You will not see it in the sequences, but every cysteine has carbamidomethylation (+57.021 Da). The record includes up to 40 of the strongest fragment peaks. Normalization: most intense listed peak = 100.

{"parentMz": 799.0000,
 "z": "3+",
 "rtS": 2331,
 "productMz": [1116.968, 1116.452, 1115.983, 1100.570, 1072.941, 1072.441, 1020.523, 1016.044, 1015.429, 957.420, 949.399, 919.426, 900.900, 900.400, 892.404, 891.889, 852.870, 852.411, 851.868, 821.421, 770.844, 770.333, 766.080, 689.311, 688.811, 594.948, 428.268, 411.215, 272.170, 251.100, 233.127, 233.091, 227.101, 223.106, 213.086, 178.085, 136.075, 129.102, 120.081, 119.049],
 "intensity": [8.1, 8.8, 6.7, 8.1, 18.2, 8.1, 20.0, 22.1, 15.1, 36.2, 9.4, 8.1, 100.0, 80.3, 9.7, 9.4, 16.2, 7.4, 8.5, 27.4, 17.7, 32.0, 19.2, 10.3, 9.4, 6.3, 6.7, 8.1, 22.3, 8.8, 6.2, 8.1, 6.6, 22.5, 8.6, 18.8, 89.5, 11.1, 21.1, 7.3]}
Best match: YSDDNPYYNYYDTYERPR with an M+1 precursor
Probability correct: 55%
Competing matches: YSDDN(deam)PYYNYYDTYERPR [30%]
Either deamidation, or the instrument picked a heavier isotope.
Protein: Protein-lysine 6-oxidase (LOX, P28300) | Precursor neutral mass: 2393.978 Da (M+1 peak)
Fragment assignments (first sequence): 272.170 is y2, 428.268 is y3, 821.421 is y6, 411.215 is y6^2, 688.811 is y10^2, 770.333 is y11^2, 851.868 is y12^2, 900.400 is y13^2, 957.420 is y14^2, 1072.441 is y16^2, 251.100 is b2, 919.426 is y7-17, 891.889 is y13-17^2, 233.091 is b2-18, 223.106 is a2, 136.075 is imm Y, 689.311 is y10^2 isotope, 900.900 is y13^2 isotope, 1072.941 is y16^2 isotope

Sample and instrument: Derived from Homo sapiens. Enzymatic digestion was performed using trypsin. Fragment ions were generated by HCD.